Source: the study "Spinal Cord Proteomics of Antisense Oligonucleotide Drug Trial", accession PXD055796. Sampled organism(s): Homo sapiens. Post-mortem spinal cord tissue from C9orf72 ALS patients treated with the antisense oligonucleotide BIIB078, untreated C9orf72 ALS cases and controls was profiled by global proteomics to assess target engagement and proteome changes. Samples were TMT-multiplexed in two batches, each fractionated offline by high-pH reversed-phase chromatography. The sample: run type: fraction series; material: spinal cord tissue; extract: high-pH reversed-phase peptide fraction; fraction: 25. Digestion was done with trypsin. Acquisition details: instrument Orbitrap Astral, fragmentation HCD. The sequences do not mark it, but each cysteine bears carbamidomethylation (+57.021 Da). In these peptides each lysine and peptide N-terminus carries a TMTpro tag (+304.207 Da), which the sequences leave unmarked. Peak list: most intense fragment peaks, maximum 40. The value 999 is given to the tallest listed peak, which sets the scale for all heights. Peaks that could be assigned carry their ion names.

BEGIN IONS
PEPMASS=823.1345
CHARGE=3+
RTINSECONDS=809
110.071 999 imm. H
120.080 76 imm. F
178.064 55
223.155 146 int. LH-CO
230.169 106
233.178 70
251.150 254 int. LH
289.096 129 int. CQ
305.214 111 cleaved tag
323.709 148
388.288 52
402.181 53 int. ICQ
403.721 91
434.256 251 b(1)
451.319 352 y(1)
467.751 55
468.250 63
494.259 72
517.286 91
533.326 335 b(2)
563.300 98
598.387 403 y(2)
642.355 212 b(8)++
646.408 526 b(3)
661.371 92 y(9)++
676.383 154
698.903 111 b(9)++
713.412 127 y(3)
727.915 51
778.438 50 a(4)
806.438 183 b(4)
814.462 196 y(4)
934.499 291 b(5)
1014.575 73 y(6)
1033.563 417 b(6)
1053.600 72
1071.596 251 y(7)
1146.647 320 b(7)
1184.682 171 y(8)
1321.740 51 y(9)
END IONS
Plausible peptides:
* EVICQVLHLGTVTDFK (confidence 99%)
PTMs: only the fixed ones | Bond coverage: 14 of 15 | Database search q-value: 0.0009 | Protein match: OX-2 membrane glycoprotein (CD200, P41217) | Protein positions: 211-226 | Protein's organism: Homo sapiens | Order taken from the database: T11-V12